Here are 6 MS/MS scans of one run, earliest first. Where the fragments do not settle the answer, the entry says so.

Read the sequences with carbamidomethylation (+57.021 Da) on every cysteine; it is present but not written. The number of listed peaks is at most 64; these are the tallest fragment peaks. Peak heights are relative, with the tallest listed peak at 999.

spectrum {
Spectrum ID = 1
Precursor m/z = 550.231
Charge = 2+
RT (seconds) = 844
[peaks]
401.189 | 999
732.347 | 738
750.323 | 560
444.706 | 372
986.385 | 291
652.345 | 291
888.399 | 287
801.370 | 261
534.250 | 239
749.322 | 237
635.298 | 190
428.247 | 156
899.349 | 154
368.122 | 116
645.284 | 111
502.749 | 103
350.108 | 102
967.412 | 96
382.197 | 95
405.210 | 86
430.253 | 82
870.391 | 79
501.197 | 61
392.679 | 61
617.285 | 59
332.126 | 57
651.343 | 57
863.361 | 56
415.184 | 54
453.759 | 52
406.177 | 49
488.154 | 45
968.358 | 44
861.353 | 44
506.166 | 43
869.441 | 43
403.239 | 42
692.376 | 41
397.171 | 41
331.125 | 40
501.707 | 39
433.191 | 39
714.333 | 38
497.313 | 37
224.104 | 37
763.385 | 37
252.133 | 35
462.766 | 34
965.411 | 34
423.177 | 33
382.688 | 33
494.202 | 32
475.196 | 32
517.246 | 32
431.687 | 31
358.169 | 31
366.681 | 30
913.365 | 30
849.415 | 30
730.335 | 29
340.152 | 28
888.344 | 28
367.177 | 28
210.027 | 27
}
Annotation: 405.210 = y3 | 534.250 = y4 | 635.298 = y5 | 732.347 = y6 | 366.681 = y6++ | 899.349 = y7 | 986.385 = y8 | 368.122 = b3 | 617.285 = y5-H2O | 714.333 = y6-H2O | 358.169 = y6-NH3++ | 801.370 = y7-H3PO4 | 401.189 = y7-H3PO4++ | 888.399 = y8-H3PO4 | 968.358 = y8-H2O | 444.706 = y8-H3PO4++ | 350.108 = b3-H2O
Candidate: ISS[Phospho]PTETER
Reliability: 99%
Modified residues: phosphorylation on S3; Chemical formula: C41H71N12O21P; Theoretical neutral mass: 1098.4594 Da; Protein match: Protein S100-A11 (S100A11, P31949)

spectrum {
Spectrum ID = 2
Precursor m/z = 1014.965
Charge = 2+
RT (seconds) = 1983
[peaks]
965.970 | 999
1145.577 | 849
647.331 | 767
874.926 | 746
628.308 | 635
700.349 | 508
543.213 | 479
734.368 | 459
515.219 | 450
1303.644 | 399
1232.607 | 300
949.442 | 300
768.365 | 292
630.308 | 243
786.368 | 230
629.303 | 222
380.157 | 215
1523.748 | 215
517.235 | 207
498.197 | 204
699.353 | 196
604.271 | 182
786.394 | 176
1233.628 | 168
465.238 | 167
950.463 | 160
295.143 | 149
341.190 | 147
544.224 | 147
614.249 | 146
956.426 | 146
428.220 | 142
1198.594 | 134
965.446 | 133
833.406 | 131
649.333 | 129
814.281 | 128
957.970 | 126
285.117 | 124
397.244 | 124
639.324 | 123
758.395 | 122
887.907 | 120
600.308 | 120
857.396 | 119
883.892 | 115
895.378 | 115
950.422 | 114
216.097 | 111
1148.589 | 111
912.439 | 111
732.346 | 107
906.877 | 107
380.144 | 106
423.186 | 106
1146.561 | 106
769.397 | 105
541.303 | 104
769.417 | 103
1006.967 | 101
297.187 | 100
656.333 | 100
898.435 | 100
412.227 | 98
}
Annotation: 647.331 = y6 | 734.368 = y7 | 949.442 = y9 | 1145.577 = y11 | 1232.607 = y12 | 1303.644 = y13 | 1523.748 = y15 | 874.926 = y17++ | 630.308 = y6-NH3 | 465.238 = b5-H3PO4 | 628.308 = b6-H3PO4 | 699.353 = b7-H3PO4 | 786.368 = b8-H3PO4 | 965.970 = parent-H3PO4++ | 216.097 = SQ internal | 517.235 = PQGYA internal | 604.271 = PQGYAS internal
Candidate: LS[Phospho]PQGYASPVSQSPQTSSK
Reliability: 99%
Modified residues: phosphorylation on S2; Chemical formula: C83H134N23O34P; Theoretical neutral mass: 2027.9201 Da; Protein match: Transcription factor GATA-4 (GATA4, P43694)

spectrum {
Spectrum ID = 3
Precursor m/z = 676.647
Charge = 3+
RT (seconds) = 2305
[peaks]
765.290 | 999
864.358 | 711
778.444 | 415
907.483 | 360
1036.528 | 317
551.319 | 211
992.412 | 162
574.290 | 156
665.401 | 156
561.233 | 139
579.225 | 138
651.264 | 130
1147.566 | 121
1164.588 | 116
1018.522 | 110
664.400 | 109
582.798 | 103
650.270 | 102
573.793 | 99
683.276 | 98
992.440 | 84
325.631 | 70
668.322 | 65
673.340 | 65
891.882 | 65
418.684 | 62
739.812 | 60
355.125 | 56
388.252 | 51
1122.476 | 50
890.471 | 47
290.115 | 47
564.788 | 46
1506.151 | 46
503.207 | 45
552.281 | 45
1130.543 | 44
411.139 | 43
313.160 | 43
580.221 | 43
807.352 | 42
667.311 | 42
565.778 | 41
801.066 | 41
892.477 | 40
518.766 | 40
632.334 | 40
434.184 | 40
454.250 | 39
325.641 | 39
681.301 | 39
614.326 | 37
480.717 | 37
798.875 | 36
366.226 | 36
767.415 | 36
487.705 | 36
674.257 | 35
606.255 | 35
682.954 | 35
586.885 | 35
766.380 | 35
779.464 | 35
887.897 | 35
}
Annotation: 388.252 = y4 | 551.319 = y5 | 664.400 = y6 | 778.444 = y7 | 907.483 = y8 | 454.250 = y8++ | 1036.528 = y9 | 518.766 = y9++ | 1164.588 = y10 | 582.798 = y10++ | 632.334 = y11++ | 411.139 = b3 | 579.225 = b5 | 290.115 = b5++ | 650.270 = b6 | 325.641 = b6++ | 765.290 = b7 | 864.358 = b8 | 992.412 = b9 | 561.233 = b10++ | 891.882 = b16++ | 890.471 = y8-NH3 | 1018.522 = y9-H2O | 1147.566 = y10-NH3 | 573.793 = y10-H2O++ | 574.290 = y10-NH3++ | 313.160 = b3-H3PO4 | 552.281 = b6-H3PO4 | 667.311 = b7-H3PO4 | 766.380 = b8-H3PO4 | 487.705 = b9-H2O++ | 674.257 = b12-NH3++
Candidate: RSS[Phospho]PAADVQEENLYAAVK
Reliability: 75%
Other possibilities: RS[Phospho]SPAADVQEENLYAAVK (20%)
Protein match: Leukocyte immunoglobulin-like receptor subfamily B member 3 (LILRB3, O75022)

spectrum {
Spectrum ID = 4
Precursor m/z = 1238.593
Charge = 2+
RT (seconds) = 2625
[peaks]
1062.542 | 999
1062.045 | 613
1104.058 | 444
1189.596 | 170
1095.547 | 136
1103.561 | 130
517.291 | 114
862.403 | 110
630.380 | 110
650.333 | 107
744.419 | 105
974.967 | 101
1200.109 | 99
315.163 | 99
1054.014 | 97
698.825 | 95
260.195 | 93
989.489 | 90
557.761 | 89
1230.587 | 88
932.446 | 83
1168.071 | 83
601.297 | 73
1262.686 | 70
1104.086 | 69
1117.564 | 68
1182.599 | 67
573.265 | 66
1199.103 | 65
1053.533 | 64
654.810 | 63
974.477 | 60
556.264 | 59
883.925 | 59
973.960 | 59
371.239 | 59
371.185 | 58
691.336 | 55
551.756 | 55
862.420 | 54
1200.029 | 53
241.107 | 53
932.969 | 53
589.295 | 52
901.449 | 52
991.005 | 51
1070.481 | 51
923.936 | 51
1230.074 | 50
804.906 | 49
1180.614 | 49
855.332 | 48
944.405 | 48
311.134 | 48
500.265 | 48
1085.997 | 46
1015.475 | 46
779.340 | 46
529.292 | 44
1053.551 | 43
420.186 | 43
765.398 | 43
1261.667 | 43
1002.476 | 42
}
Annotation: 260.195 = y2 | 517.291 = y4 | 630.380 = y5 | 744.419 = y6 | 1261.667 = y11 | 1062.045 = y19++ | 500.265 = y4-NH3 | 1053.533 = y19-NH3++ | 1103.561 = y20-H3PO4++ | 1189.596 = parent-H3PO4++ | 1230.074 = parent-NH3++ | 650.333 = PPNQGR internal | 1062.542 = y19++ 13C
Candidate: ATT[Phospho]PPNQGRPDSPVYANLQELK
Reliability: 90%
Modified residues: phosphorylation on T3; Chemical formula: C104H167N30O38P; Theoretical neutral mass: 2475.1795 Da; Protein match: Rho GTPase-activating protein 12 (ARHGAP12, Q8IWW6)

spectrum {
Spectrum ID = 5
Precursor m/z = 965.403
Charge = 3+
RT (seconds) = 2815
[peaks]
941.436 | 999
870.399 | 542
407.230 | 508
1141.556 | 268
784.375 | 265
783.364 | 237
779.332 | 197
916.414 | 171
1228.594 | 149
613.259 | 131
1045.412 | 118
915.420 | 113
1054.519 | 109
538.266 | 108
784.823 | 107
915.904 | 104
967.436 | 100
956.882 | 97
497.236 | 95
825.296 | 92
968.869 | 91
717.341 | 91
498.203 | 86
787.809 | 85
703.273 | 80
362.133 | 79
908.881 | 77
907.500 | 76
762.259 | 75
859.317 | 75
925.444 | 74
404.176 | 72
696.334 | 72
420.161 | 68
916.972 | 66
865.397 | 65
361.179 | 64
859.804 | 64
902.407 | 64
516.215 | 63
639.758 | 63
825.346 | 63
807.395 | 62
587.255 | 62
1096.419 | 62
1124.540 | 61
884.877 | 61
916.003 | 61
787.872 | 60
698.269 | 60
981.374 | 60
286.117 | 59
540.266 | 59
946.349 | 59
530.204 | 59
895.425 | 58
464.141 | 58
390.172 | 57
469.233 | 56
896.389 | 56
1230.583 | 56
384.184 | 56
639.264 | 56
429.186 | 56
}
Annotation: 407.230 = y3 | 538.266 = y4 | 696.334 = y6 | 783.364 = y7 | 870.399 = y8 | 941.436 = y9 | 1054.519 = y10 | 1141.556 = y11 | 1228.594 = y12 | 362.133 = b3 | 516.215 = b5 | 613.259 = b6 | 1045.412 = b10 | 1124.540 = y11-NH3 | 498.203 = b5-H2O | 779.332 = b8-H3PO4 | 859.317 = b8-H2O | 464.141 = TCSD internal
Candidate: TEMGPPPS[Phospho]PASTCSDASSIASSASMPYK
Reliability: 80%
Other possibilities: TEMGPPPSPASTCS[Phospho]DASSIASSASMPYK (10%); TEMGPPPSPAS[Phospho]TCSDASSIASSASMPYK (5%)
Protein match: E3 ubiquitin-protein ligase UBR5 (UBR5, O95071)

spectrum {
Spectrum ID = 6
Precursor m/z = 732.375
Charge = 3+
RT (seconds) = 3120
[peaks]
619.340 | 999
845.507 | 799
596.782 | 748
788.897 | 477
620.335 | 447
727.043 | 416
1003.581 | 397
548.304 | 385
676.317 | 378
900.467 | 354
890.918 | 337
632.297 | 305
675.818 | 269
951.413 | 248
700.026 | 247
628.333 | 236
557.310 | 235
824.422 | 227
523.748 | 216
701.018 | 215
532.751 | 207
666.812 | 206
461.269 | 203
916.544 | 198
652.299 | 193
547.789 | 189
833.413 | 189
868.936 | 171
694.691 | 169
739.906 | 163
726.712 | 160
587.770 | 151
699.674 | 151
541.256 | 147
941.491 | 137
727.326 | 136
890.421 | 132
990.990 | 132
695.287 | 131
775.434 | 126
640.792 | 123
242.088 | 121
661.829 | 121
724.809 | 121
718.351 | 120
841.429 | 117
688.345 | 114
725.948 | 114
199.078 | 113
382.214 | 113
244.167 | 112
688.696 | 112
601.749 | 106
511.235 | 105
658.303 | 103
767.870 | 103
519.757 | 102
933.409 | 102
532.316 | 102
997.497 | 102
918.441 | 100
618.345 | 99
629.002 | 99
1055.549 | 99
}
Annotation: 461.269 = y5 | 548.304 = y6 | 619.340 = y7 | 845.507 = y9 | 916.544 = y10 | 1003.581 = y11 | 652.299 = b5 | 951.413 = b8 | 532.751 = b9++ | 596.782 = b10++ | 675.818 = b12++ | 788.897 = b14++ | 824.422 = b15++ | 557.310 = y12-H2O++ | 933.409 = b8-H2O | 523.748 = b9-H2O++ | 547.789 = b10-H3PO4++ | 587.770 = b10-H2O++ | 666.812 = b12-H2O++ | 739.906 = b14-H3PO4++ | 775.434 = b15-H3PO4++ | 726.712 = parent-NH3+++ | 541.256 = PDSIQ internal | 676.317 = b12++ 13C
Candidate: KKS[Phospho]IDPDSIQSALLASGLGSK
Reliability: 85%
Other possibilities: KKSIDPDS[Phospho]IQSALLASGLGSK (5%)
Modified residues: phosphorylation on S3; Chemical formula: C91H160N25O35P; Theoretical neutral mass: 2194.1246 Da; Protein match: Protein strawberry notch homolog 1 (SBNO1, A3KN83)

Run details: In terms of species, the sample is from Homo sapiens. Digest: trypsin. Which instrument? autoflex.